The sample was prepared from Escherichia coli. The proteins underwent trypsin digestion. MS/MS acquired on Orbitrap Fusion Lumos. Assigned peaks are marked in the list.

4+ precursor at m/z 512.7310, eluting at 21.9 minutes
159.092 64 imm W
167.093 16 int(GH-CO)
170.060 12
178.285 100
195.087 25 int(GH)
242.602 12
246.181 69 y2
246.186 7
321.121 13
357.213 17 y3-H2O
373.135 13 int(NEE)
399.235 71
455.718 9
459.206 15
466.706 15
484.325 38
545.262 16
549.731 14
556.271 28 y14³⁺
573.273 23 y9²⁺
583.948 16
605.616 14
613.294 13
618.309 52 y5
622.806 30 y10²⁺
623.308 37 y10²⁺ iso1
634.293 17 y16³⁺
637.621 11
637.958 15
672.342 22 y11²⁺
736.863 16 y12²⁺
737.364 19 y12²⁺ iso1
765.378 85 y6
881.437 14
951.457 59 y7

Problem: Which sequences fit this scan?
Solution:
  M(+15.99)SM(+15.99)GHEVVGHWFNEEVK 99%

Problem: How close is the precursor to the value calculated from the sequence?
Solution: The calculated m/z equals 512.7305; accordingly, the error equals +1.0 ppm.

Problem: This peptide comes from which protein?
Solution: UPF0231 protein YacL (yacL, P0A8E6), residues 17 to 33.